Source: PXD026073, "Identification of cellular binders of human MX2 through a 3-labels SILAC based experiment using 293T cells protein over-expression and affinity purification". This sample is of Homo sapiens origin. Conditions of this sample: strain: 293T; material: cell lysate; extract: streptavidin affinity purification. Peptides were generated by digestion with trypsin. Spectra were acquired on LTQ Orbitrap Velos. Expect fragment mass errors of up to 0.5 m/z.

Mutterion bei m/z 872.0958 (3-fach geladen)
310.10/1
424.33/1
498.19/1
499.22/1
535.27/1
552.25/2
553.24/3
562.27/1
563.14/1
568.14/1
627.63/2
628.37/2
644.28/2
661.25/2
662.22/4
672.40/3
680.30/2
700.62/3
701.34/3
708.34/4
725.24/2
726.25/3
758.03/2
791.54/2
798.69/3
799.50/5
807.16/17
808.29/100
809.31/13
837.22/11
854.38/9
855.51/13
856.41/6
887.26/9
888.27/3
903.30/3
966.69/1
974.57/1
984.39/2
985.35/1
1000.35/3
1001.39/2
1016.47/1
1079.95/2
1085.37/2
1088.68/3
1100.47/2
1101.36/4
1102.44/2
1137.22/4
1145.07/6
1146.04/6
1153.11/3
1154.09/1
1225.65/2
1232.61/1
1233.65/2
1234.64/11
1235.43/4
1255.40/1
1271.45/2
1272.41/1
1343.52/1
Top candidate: DHM[+15.9949]VLLEFVTAAGITHGMDELYK[+8.0142]
Estimated confidence: 0.90
Also possible: none
Modifications: oxidation on M3 and a heavy SILAC label on K23; Formula: C110[13C]6H180N26[15N]2O36S2; Theoretical neutral mass: 2613.2698 Da; Error: -1.6 ppm; Protein: Green fluorescent protein (GFP, P42212); Protein positions: 216-238
Fragment ions:
1000.35 y(8)
1101.36 y(9)
807.16 y(15)(2+)
725.24 b(6)
854.38 b(7)
1100.47 b(9)
808.29 b(15)(2+)
837.22 b(7)-NH3
1102.44 y(9) M+1